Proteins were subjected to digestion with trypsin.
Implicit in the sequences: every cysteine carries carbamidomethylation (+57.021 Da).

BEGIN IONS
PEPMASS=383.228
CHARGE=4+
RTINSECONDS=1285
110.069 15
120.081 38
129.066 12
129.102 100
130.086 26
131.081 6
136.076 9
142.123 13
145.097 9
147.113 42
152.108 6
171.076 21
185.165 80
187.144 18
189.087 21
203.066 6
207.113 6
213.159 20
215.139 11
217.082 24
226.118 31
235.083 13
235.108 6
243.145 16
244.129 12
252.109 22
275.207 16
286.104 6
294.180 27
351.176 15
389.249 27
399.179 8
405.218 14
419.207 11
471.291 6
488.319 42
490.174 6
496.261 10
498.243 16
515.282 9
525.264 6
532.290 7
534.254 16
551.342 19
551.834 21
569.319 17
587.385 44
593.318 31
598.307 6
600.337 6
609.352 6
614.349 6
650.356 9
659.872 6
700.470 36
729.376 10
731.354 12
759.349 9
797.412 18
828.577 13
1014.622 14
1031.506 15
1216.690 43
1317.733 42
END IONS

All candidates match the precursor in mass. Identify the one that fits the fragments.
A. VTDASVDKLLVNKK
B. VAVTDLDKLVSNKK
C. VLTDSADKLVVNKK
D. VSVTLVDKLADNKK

The peptide is VLTDSADKLVVNKK (C). Ion types: b and y; matched: 4 for A, 3 for B, 12 for C and 3 for D.

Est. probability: 0.99
Explained peaks: 129.102 -> y1-H2O, 130.086 -> y1-NH3, 147.113 -> y1, 185.165 -> a2, 187.144 -> LT-CO internal, 189.087 -> TD-CO internal, 203.066 -> DS internal, 213.159 -> b2, 215.139 -> LT internal, 217.082 -> TD internal, 243.145 -> NK internal, 244.129 -> DK internal, 275.207 -> y2, 389.249 -> y3, 471.291 -> y4-NH3, 488.319 -> y4, 551.342 -> y10²⁺, 587.385 -> y5, 600.337 -> y11-NH3²⁺, 650.356 -> y12-H2O²⁺, 700.470 -> y6, 828.577 -> y7, 1014.622 -> y9, 1216.690 -> y11, 1317.733 -> y12